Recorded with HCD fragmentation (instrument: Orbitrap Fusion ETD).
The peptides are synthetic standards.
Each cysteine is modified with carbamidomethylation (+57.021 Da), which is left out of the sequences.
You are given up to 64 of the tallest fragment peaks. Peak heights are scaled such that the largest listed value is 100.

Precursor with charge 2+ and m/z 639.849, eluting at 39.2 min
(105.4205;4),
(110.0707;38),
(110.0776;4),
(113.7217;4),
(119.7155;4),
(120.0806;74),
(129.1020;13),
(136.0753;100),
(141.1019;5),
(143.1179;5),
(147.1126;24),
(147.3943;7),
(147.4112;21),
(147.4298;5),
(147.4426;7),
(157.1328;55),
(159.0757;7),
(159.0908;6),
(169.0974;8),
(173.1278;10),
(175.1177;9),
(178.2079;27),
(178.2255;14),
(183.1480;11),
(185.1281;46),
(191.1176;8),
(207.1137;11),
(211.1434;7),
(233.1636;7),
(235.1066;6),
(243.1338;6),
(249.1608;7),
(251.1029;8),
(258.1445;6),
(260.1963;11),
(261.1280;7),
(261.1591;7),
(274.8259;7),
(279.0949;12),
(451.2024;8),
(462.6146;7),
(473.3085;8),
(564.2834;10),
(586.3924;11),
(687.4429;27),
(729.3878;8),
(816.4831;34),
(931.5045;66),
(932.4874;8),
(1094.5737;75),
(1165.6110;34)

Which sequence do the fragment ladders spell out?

The precursor ion at m/z 639.849 carries charge 2+, so its neutral mass is 1277.683 Da.

y ions read from the C-terminal end; the starting point is water plus a proton (19.018):
y1 147.1126: +128.0948 = K
y2 260.1963: +113.0837 = L/I
y4 473.3085: +213.1122 = a gap (could be G + R, or N + V, in either order)
y5 586.3924: +113.0839 = L/I
y6 687.4429: +101.0505 = T
y7 816.4831: +129.0402 = E
y8 931.5045: +115.0214 = D
y9 1094.5737: +163.0692 = Y
y10 1165.6110: +71.0373 = A
From the last y ion to the whole peptide (MH+): 113.08 = L/I

The steps fix LAYDETL[gap 213.1122]LK, where a mass stands for residues that they leave open. L stands for leucine or isoleucine, which have the same mass.

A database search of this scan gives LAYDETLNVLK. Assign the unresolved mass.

213.1122 Da is NV, whose residues add up to 213.111.
The whole peptide comes to 1277.687 Da, against 1277.683 measured.

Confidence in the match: almost certain, 99%
Peak assignments:
m/z 129.1020: y1-H2O
m/z 136.0753: immonium Y
m/z 147.1126: y1
m/z 157.1328: a2
m/z 185.1281: b2
m/z 207.1137: AY-CO internal
m/z 235.1066: AY internal
m/z 251.1029: YD-CO internal
m/z 260.1963: y2
m/z 279.0949: YD internal
m/z 473.3085: y4
m/z 586.3924: y5
m/z 687.4429: y6
m/z 816.4831: y7
m/z 931.5045: y8
m/z 1094.5737: y9
m/z 1165.6110: y10